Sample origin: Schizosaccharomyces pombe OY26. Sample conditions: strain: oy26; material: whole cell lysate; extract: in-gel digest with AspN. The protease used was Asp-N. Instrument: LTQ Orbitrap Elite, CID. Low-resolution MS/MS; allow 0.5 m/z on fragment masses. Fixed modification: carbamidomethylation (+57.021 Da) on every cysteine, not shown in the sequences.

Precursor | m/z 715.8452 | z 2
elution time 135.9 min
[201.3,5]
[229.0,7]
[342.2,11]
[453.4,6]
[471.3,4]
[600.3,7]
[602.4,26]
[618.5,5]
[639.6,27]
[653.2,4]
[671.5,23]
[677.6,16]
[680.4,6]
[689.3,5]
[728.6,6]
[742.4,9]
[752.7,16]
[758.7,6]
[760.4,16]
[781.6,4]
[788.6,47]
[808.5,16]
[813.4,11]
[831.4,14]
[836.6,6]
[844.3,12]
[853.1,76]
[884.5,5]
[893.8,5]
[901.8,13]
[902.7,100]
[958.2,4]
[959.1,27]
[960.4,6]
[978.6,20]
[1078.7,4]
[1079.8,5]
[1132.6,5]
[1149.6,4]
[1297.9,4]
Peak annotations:
* 201.3 = a(2)
* 229.0 = b(2)
* 342.2 = b(3)
* 471.3 = b(4)
* 618.5 = b(5)
* 653.2 = y(6)-18
* 671.5 = y(6) or b(6)-18
* 689.3 = b(6)
* 742.4 = y(7) or b(7)-18
* 760.4 = b(7)
* 813.4 = y(8)
* 831.4 = b(8)
* 978.6 = b(9)
* 1132.6 = b(11)-18
Candidate peptides:
#1 DLIEFAAAFTAFD (99%)
Modifications: none
Calculated monoisotopic mass: 1429.6765 Da
Mass error: -0.5 ppm
Explained intensity: 23%
Bond coverage: 8 of 12
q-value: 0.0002
Species: Schizosaccharomyces pombe
Neutral mass: 1429.676 Da
Order taken from the database: D1-L2, T10-D13